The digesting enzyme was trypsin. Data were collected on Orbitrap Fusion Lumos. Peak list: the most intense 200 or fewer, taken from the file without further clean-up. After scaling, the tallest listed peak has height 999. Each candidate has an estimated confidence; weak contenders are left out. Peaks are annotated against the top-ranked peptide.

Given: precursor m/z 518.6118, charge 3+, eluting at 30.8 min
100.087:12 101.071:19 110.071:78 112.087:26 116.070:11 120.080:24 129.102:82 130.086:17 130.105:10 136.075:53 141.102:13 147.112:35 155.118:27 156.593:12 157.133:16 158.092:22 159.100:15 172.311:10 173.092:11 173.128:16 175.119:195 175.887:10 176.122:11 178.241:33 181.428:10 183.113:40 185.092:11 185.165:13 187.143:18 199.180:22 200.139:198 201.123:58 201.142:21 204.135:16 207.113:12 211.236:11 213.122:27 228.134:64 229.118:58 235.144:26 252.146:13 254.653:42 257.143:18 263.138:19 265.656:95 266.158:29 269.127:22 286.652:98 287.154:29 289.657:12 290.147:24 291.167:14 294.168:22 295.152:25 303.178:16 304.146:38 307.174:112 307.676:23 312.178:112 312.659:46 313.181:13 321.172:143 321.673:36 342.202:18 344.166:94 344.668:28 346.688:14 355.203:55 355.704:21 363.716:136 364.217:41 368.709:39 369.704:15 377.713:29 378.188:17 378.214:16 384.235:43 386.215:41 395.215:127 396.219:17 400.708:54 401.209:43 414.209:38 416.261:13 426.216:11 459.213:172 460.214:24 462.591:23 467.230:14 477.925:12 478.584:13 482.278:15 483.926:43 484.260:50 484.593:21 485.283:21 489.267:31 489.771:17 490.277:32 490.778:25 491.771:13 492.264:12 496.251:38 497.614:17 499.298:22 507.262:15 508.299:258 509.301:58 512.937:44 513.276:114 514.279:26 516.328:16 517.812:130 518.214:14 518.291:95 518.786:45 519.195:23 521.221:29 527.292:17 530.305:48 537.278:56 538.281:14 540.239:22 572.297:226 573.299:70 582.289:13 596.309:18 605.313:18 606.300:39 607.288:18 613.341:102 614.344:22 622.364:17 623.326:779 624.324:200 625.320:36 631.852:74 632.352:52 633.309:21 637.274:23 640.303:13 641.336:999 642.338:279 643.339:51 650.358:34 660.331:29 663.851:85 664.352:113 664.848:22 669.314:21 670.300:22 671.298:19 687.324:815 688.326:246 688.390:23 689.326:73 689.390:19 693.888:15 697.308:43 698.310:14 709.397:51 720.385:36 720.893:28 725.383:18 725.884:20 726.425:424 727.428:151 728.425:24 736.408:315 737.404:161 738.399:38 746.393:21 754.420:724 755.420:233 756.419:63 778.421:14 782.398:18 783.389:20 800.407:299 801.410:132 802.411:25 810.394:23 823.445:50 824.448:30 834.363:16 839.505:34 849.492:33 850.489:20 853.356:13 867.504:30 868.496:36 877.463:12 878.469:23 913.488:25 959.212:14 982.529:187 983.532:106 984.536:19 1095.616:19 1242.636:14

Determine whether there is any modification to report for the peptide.
Yes. The peptide carries the following: oxidation on M10.

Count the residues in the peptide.
The peptide has 12 residues.

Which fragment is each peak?
y1 175.12, y2 312.18, y2^2+ 156.59, y3 459.21, y4 572.30, y4^2+ 286.65, y5 687.32, y5^2+ 344.17, y6 800.41, y6^2+ 400.71, y7 913.49, y10^2+ 663.85, b2 228.13, b3 384.24, b4 513.28, b4^2+ 257.14, b5 641.34, b5^2+ 321.17, b6 754.42, b6^2+ 377.71, b7 867.50, b8 982.53, b8^2+ 491.77, b9 1095.62, y1-17 158.09, y2-18 294.17, y2-17 295.15, y3-64 395.22, y4-64 508.30, y4-64^2+ 254.65, y5-18 669.31, y5-17 670.30, y6-18 782.40, y10-64^2+ 631.85, b4-17 496.25, b5-18 623.33, b5-17^2+ 312.66, b6-18 736.41, b6-18^2+ 368.71, b7-18 849.49, a2 200.14, a4 485.28, a5 613.34, a6 726.43, a7 839.51, p-17^3+ 512.94, int(ID-28) 201.12, int(ID) 229.12, int(IID) 342.20, int(REQ) 414.21, int(IREQ) 527.29, Q immonium 101.07, H immonium 110.07, R-17 immonium 112.09, y1 isotope 176.12, a2 isotope 201.14, y4^2+ isotope 287.15, y2 isotope 313.18, b5^2+ isotope 321.67, y5^2+ isotope 344.67, b6^2+ isotope 378.21, y3-64 isotope 396.22, y6^2+ isotope 401.21, y3 isotope 460.21, y4-64 isotope 509.30, b4 isotope 514.28, y4 isotope 573.30, a5 isotope 614.34, b5-18 isotope 624.32, y10-64^2+ isotope 632.35, b5 isotope 642.34, b5 2nd isotope 643.34, y10^2+ isotope 664.35, y10^2+ 2nd isotope 664.85, y5-17 isotope 671.30, y5 isotope 688.33, y5 2nd isotope 689.33, a6 isotope 727.43, a6 2nd isotope 728.43, b6 isotope 755.42, b6 2nd isotope 756.42, y6 isotope 801.41, y6 2nd isotope 802.41, b7-18 isotope 850.49, b8 isotope 983.53, b8 2nd isotope 984.54

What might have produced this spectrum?
NIREQIIDLM[Oxidation]HR
ID confidence: high
Also possible: nothing close

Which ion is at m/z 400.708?
m/z 400.708 is assigned as y6^2+, that is, the last 6 residues (IDLMHR), charge 2+.

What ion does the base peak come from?
The m/z 641.336 peak is b5, meaning the first 5 residues (NIREQ), charge 1+.